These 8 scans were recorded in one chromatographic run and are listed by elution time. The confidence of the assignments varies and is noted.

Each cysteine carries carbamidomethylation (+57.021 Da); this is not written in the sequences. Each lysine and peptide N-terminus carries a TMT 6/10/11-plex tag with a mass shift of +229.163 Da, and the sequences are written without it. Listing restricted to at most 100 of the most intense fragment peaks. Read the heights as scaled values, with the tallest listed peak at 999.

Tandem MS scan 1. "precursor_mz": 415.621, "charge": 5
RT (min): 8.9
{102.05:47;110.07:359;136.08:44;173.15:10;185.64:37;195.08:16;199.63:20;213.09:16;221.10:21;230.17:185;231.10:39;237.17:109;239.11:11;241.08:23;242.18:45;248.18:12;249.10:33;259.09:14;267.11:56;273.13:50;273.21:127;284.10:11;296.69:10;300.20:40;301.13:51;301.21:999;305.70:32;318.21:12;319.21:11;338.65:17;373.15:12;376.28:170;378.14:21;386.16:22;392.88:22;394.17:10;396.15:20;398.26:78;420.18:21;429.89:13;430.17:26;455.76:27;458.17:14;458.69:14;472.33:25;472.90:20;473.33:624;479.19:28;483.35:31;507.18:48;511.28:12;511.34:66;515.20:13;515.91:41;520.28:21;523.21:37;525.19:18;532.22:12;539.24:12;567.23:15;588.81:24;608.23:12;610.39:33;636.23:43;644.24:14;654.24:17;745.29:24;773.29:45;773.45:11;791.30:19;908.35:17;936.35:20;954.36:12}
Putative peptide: APIEEEHEHYHPK (prob. 99%)
Theoretical neutral mass: 2073.0685 Da | Intensity explained: 80% | Cleavages seen: 10 of 12 | Measured neutral mass: 2073.069 Da
Fragment matches:
imm(E) 102.05
imm(H) 110.07
imm(Y) 136.08
cleaved tag 230.17
int(EE-CO) 231.10
y2++ 237.17
int(EH-CO) 239.11
int(EE-H2O) 241.08
int(EH-H2O) 249.10
int(EE) 259.09
int(EH) 267.11
int(HY-CO) 273.13
a1 273.21
int(HY) 301.13
b1 301.21
y3++ 305.70
y1 376.28
int(EEH-H2O) 378.14
y7+++ 392.88
int(EEH) 396.15
b2 398.26
int(EHY) 430.17
y5++ 455.76
y2 473.33
a3 483.35
y6-H2O++ 511.28
b3 511.34
y6++ 520.28
int(EEEH) 525.19
int(HEHY) 567.23
y7++ 588.81
y3 610.39
y4 773.45

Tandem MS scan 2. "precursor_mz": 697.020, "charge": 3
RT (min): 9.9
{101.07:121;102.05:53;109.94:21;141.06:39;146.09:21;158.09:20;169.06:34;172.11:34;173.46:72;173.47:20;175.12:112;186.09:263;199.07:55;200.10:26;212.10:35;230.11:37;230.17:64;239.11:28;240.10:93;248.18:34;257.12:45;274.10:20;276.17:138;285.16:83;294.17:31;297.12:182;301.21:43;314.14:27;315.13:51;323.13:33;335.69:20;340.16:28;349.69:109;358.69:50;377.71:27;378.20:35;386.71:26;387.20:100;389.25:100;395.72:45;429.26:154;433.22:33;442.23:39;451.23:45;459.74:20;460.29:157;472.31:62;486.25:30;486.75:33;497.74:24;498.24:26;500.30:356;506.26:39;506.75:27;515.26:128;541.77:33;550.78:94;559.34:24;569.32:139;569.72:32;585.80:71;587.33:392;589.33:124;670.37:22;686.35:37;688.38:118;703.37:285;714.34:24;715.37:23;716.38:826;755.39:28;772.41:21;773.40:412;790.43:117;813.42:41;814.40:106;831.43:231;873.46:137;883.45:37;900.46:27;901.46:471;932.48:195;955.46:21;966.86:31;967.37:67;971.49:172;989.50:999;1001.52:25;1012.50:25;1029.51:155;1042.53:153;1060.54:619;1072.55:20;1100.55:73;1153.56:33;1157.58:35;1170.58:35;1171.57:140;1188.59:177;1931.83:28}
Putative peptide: AQASEGQQAGTQNEALTR (prob. 99%)
Theoretical neutral mass: 2088.0399 Da | Intensity explained: 81% | Cleavages seen: 17 of 17 | Measured neutral mass: 2088.038 Da
Fragment matches:
imm(Q) 101.07
imm(E) 102.05
y1-NH3 158.09
int(QA-CO) 172.11
y1 175.12
int(GQ) 186.09
int(QA) 200.10
int(TQ-H2O) 212.10
int(TQ) 230.11
cleaved tag 230.17
int(QQ) 257.12
int(SEG) 274.10
y2 276.17
int(EGQ-H2O) 297.12
b1 301.21
int(GQQ) 314.14
int(EGQ) 315.13
y3 389.25
b2 429.26
y4 460.29
a3 472.31
y9-H2O++ 486.25
y9-H2O++ 13C 486.75
b3 500.30
a4 559.34
b4-H2O 569.32
y11-H2O++ 585.80
b4 587.33
y5 589.33
y6-NH3 686.35
a5 688.38
y6 703.37
b5 716.38
b6-H2O 755.39
b6 773.40
y7-H2O 813.42
y7-NH3 814.40
y7 831.43
a7 873.46
b7-H2O 883.45
b7 901.46
y8 932.48
y9-H2O 971.49
y9 989.50
a8 1001.52
b8-NH3 1012.50
b8 1029.51
y10-H2O 1042.53
y10 1060.54
a9 1072.55
b9 1100.55
b10 1157.58
y11-H2O 1170.58
y11-NH3 1171.57
y11 1188.59

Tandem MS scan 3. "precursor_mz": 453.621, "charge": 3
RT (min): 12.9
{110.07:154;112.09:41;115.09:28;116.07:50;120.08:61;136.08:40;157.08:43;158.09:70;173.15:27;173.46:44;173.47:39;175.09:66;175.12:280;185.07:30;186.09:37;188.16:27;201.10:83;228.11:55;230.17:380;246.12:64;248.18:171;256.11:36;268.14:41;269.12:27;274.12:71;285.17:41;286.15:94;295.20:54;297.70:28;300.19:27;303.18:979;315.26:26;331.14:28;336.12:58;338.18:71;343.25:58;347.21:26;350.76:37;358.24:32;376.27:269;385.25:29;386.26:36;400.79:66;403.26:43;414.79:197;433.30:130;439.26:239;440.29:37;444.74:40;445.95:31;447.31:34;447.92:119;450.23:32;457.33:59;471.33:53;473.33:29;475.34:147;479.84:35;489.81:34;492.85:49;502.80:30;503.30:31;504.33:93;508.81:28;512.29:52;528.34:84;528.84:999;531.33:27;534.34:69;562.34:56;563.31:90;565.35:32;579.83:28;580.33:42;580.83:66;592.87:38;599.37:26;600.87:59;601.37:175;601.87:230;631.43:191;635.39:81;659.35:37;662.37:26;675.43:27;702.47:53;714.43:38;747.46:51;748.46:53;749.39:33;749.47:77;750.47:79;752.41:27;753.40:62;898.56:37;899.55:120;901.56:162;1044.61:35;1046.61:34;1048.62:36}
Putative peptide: LKGAIDQR (prob. 80%); another sequence or form (prob. 20%)
Measured neutral mass: 1357.841 Da
Fragment matches:
imm(R-NH3) 112.09
y1-NH3 158.09
y1 175.12
cleaved tag 230.17
y2-H2O 285.17
y2-NH3 286.15
y2 303.18
a1 315.26
b1 343.25
b2++ 350.76
b4++ 414.79
b5++ 471.33
y7++ 508.81
b6++ 528.84
b7++ 592.87
y6 659.35

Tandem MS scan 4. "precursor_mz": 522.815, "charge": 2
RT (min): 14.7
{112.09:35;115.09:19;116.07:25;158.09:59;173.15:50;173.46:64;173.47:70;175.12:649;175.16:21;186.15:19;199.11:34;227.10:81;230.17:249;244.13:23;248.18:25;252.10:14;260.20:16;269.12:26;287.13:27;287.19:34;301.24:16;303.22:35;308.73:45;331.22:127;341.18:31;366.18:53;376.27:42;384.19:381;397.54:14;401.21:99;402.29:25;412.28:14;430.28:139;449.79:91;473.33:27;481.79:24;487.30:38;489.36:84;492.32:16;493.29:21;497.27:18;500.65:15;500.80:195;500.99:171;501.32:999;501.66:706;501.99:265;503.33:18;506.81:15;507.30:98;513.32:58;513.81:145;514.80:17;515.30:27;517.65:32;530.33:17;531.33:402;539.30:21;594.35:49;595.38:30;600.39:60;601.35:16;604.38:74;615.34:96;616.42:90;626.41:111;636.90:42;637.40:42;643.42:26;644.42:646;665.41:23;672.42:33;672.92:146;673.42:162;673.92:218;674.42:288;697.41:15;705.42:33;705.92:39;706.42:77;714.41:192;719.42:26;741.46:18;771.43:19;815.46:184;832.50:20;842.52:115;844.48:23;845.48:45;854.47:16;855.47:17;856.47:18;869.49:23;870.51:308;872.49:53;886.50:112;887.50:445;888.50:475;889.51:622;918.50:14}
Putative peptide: TVTLPER (prob. 85%); another sequence or form (prob. 15%)
Theoretical neutral mass: 1043.6178 Da | Intensity explained: 36% | Cleavages seen: 6 of 6 | Measured neutral mass: 1043.615 Da
Fragment matches:
imm(R-NH3) 112.09
y1-NH3 158.09
y1 175.12
cleaved tag 230.17
y2-NH3 287.13
a1 303.22
b1 331.22
y3-NH3 384.19
y3 401.21
a2 402.29
b2-H2O 412.28
b2 430.28
y4-NH3 497.27
a3 503.33
b3-H2O 513.32
precursor-H2O++ 513.81
b3 531.33
y5 615.34
a4 616.42
b4-H2O 626.41
b4 644.42
y6 714.41
b5 741.46
a6 842.52
b6 870.51

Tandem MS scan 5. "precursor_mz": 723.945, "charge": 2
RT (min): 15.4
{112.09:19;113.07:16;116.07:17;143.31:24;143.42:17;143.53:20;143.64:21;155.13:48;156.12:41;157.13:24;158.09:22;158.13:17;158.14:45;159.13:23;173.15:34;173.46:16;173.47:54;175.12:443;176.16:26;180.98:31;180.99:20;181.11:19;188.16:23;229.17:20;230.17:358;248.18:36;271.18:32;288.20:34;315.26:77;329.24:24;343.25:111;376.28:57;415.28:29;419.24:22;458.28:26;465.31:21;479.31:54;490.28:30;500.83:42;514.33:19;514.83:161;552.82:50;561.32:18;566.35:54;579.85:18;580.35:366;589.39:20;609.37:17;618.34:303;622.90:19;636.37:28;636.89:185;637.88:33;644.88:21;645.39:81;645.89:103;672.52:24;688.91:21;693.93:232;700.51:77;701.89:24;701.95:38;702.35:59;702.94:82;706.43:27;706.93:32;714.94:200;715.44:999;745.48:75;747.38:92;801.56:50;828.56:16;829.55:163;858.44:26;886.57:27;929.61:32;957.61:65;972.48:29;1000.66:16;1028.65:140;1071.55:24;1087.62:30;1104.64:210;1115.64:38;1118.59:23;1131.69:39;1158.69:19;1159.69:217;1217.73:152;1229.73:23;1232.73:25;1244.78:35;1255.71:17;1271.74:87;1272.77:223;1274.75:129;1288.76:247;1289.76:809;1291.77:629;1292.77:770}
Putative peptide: IKEGAAMIR (prob. 99%)
Theoretical neutral mass: 1445.8794 Da | Intensity explained: 50% | Cleavages seen: 8 of 8 | Measured neutral mass: 1445.875 Da
Fragment matches:
imm(R-NH3) 112.09
y1-NH3 158.09
y1 175.12
cleaved tag 230.17
y2-NH3 271.18
y2 288.20
a1 315.26
b1 343.25
y3 419.24
b5++ 479.31
y4 490.28
b6++ 514.83
y8++ 552.82
y5 561.32
b7++ 580.35
y6 618.34
b8++ 636.89
a2 672.52
b2 700.51
precursor-H2O++ 714.94
precursor-NH3++ 715.44
y7 747.38
a3 801.56
b3 829.55
b4 886.57
a5 929.61
b5 957.61
a6 1000.66
b6 1028.65
y8-NH3 1087.62
y8 1104.64
a7 1131.69
b7 1159.69
a8 1244.78
b8 1272.77

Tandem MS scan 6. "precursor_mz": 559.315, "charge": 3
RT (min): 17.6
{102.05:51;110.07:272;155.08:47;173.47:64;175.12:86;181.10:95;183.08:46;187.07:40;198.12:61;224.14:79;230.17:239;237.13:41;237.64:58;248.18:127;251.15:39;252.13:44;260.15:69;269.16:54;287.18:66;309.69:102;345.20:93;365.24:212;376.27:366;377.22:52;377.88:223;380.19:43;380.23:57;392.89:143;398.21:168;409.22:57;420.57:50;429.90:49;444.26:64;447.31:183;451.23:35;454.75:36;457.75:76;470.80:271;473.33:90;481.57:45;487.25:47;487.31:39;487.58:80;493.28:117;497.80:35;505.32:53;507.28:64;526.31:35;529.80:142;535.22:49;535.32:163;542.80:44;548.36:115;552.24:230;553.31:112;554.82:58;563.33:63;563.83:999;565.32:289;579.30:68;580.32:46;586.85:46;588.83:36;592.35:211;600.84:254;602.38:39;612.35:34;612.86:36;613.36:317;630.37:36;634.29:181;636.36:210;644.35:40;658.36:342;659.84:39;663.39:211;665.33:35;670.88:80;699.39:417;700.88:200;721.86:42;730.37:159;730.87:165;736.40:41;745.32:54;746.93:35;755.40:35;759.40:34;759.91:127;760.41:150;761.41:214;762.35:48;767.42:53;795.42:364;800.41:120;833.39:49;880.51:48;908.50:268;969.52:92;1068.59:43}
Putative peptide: RWGMGPVASEK (prob. 90%)
Theoretical neutral mass: 1674.9281 Da | Intensity explained: 16% | Cleavages seen: 7 of 10 | Measured neutral mass: 1674.923 Da
Fragment matches:
imm(E) 102.05
cleaved tag 230.17
y1 376.27
b5++ 409.22
b6++ 457.75
y2-H2O 487.31
y2 505.32
b7++ 507.28
b8++ 542.80
precursor-H2O+++ 553.31
y3 592.35
b3-NH3 612.35
y4 663.39
b4 760.41
b5-NH3 800.41

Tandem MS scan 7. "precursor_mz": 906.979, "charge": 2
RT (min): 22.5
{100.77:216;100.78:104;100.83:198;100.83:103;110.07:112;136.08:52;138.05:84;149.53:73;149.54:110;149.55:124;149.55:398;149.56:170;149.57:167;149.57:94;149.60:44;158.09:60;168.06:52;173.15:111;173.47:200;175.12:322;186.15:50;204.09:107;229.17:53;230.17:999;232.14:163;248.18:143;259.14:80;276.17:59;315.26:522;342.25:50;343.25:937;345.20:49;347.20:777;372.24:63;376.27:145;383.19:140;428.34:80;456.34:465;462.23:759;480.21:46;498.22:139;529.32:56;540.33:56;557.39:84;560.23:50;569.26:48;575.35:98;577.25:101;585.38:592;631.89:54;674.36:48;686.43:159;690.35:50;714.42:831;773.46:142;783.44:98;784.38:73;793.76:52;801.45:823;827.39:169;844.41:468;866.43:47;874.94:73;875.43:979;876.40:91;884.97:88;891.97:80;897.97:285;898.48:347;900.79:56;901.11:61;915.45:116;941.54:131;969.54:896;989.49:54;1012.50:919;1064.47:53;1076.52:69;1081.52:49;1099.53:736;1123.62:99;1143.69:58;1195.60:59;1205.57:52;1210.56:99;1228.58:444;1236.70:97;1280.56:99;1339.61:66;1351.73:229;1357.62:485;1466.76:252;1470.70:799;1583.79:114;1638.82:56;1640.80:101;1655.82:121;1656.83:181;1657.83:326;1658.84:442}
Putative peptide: ILEESPAPGLDDATR (prob. 99%)
Theoretical neutral mass: 1811.9468 Da | Intensity explained: 68% | Cleavages seen: 13 of 14 | Measured neutral mass: 1811.943 Da
Fragment matches:
y1-NH3 158.09
y1 175.12
cleaved tag 230.17
y2-NH3 259.14
y2 276.17
a1 315.26
b1 343.25
y3 347.20
int(PGLD) 383.19
a2 428.34
b2 456.34
y4 462.23
int(PGLDD) 498.22
a3 557.39
y5-NH3 560.23
int(PGLDDA) 569.26
y5 577.25
b3 585.38
a4 686.43
y6 690.35
b4 714.42
a5 773.46
b5-H2O 783.44
b5 801.45
y8-NH3 827.39
y8 844.41
precursor-H2O++ 897.97
precursor-H2O++ 13C 898.48
y9 915.45
a7 941.54
b7 969.54
y10 1012.50
y11-H2O 1081.52
y11 1099.53
b9 1123.62
y12-H2O 1210.56
y12 1228.58
b10 1236.70
y13-H2O 1339.61
b11 1351.73
y13 1357.62
b12 1466.76
y14 1470.70

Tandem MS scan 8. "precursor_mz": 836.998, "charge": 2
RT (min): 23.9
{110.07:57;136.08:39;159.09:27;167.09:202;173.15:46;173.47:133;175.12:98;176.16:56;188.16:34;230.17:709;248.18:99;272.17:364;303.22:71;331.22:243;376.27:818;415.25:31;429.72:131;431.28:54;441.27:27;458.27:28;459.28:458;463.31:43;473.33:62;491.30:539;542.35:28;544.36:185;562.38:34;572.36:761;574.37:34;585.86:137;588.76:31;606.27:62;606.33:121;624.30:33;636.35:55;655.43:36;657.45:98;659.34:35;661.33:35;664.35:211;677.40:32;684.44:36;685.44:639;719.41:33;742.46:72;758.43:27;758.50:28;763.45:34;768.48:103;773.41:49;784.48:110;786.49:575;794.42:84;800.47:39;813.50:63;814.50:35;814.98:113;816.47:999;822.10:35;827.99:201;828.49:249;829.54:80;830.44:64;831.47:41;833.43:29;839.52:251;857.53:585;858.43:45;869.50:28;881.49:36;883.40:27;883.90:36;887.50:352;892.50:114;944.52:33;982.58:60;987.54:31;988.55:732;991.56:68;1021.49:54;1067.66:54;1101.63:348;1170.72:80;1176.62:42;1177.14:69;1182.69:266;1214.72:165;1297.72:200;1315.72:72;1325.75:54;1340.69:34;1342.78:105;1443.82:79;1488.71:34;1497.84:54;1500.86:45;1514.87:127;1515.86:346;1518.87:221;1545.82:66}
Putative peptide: TQLITAPLDDK (prob. 99%)
Theoretical neutral mass: 1671.9813 Da | Intensity explained: 67% | Cleavages seen: 10 of 10 | Measured neutral mass: 1671.981 Da
Fragment matches:
cleaved tag 230.17
a1 303.22
b1 331.22
y1 376.27
a2 431.28
b2-H2O 441.27
b2 459.28
y2 491.30
a3 544.36
b3 572.36
y3 606.33
a4 657.45
b4 685.44
y4 719.41
a5 758.50
b5-H2O 768.48
b5 786.49
y5 816.47
precursor-H2O++ 827.99
precursor-NH3++ 828.49
b6-H2O 839.52
b6 857.53
y6-H2O 869.50
y6 887.50
y7 988.55
b8 1067.66
y8 1101.63
b9 1182.69
y9 1214.72
b10 1297.72
y10-NH3 1325.75
y10 1342.78

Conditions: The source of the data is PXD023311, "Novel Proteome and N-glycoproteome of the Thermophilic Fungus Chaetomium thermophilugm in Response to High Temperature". Sample source (organism): Thermochaetoides thermophila. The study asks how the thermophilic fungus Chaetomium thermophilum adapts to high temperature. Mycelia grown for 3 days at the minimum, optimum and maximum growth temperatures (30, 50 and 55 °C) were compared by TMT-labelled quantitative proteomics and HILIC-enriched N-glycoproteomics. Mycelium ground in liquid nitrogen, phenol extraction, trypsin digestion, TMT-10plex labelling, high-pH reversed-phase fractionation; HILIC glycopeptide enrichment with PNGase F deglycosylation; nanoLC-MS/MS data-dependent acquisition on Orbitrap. Conditions of this sample: strain: CGMCC 3.17990; material: mycelium; medium: CCM medium; time: 3 days growth; temperature: 30, 50 and 55 °C mixed in one TMT set; fraction: 3. Digestion enzyme: trypsin. Acquisition: HCD on Q Exactive Plus.